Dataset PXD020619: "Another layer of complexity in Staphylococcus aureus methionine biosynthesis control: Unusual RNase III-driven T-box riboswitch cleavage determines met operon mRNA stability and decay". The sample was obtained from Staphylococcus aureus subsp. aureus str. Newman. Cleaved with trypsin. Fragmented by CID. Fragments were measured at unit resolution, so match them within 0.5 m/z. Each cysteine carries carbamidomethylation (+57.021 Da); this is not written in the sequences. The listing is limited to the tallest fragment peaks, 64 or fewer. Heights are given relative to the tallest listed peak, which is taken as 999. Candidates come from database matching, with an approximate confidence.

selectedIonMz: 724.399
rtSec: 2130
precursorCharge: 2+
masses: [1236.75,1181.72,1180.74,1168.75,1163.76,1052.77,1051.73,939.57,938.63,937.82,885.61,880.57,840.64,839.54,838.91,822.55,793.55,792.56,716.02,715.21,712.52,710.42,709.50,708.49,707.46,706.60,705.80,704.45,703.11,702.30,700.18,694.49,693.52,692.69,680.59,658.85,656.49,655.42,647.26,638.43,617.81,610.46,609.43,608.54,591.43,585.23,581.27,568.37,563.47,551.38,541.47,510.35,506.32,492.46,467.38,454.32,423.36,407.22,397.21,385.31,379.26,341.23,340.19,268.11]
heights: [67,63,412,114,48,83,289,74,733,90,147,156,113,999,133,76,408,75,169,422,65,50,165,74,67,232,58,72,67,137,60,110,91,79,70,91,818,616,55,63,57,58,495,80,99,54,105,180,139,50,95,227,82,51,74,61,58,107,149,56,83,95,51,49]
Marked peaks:
839.54,y8
938.63,y9
655.42,y6
609.43,b5
715.21,parent-H2O²⁺
1180.74,y11
793.55,b7
1051.73,y10
510.35,b4
568.37,y5
709.50,y7-NH3
880.57,b8
397.21,b3
840.64,y8 13C
694.49,a6
591.43,b5-H2O
658.85,y12²⁺
379.26,b3-H2O
1052.77,y10 13C
822.55,y8-NH3
708.49,y7-H2O
939.57,y9 13C
704.45,b6-H2O
1236.75,b11
1181.72,y11 13C
454.32,y4
610.46,b5 13C
492.46,b4-H2O
340.19,y3
710.42,y7-NH3 13C
551.38,y5-NH3
268.11,b2
1163.76,y11-NH3
Likeliest peptide: MK(+8)EIVIASNNQGK(+8) (prob. 0.99)
Modifications: a heavy SILAC label on K2 and a heavy SILAC label on K13 | Theoretical neutral mass: 1446.7835 Da | Matched intensity: 65% | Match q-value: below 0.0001 | Protein: dITP/XTP pyrophosphatase (SAV1152, P64309) | Protein positions: 1-13 | Order not fixed by the main ion series: I6-A7, G12-K13